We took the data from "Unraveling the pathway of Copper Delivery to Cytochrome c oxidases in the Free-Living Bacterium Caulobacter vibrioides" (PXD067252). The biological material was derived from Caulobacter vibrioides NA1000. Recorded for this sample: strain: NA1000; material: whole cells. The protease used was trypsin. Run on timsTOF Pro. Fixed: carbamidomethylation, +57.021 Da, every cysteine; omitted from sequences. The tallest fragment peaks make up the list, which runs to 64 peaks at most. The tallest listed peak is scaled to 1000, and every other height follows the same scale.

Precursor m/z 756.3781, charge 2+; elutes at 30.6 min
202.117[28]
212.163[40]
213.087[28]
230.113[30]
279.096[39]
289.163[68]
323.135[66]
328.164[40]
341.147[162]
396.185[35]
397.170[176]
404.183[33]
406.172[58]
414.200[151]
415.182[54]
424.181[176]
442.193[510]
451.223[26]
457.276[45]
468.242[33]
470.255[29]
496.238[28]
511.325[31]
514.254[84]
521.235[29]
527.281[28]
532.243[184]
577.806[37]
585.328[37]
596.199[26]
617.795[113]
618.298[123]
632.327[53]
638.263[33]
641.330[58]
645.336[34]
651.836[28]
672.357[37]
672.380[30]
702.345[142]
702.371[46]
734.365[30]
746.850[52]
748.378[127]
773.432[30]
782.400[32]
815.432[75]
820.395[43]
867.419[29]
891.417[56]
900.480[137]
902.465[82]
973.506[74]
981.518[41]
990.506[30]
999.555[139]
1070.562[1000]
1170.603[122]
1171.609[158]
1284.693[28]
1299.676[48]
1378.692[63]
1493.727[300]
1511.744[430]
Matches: {"DPQTPASLGLGADNR": "99%"}
Chemical formula: C62H102N20O24
Theoretical neutral mass: 1510.7376 Da
Mass error: +2.7 ppm
Share of listed intensity explained: 60%
Source protein: Uncharacterized protein (CCNA_02986, A0A0H3CB51)
Residues: 609-623
Protein's organism: Caulobacter vibrioides
Measured neutral mass: 1510.742 Da
Labelled peaks:
202.117[28] QT-CO internal
212.163[40] n/a
213.087[28] b2
230.113[30] QT internal
279.096[39] n/a
289.163[68] y2
323.135[66] b3-H2O
328.164[40] n/a
341.147[162] b3
396.185[35] n/a
397.170[176] n/a
404.183[33] y3
406.172[58] n/a
414.200[151] a4
415.182[54] n/a
424.181[176] b4-H2O
442.193[510] b4
451.223[26] n/a
457.276[45] n/a
468.242[33] n/a
470.255[29] n/a
496.238[28] n/a
511.325[31] n/a
514.254[84] n/a
521.235[29] b5-H2O
527.281[28] n/a
532.243[184] y5
577.806[37] n/a
585.328[37] n/a
596.199[26] n/a
617.795[113] n/a
618.298[123] n/a
632.327[53] n/a
638.263[33] n/a
641.330[58] y13-H2O++
645.336[34] y6
651.836[28] n/a
672.357[37] n/a
672.380[30] n/a
702.345[142] y7
702.371[46] n/a
734.365[30] n/a
746.850[52] n/a
748.378[127] n/a
773.432[30] n/a
782.400[32] n/a
815.432[75] y8
820.395[43] n/a
867.419[29] b9
891.417[56] n/a
900.480[137] n/a
902.465[82] y9
973.506[74] y10
981.518[41] n/a
990.506[30] n/a
999.555[139] n/a
1070.562[1000] y11
1170.603[122] n/a
1171.609[158] y12
1284.693[28] n/a
1299.676[48] y13
1378.692[63] y14-H2O
1493.727[300] n/a
1511.744[430] parent
Further peaks fit a co-eluting peptide: EVGEVVEVNTPGGVK (2+, m/z 756.90): 415.182 is b4; 457.276 is y5; 514.254 is b5; 900.480 is y9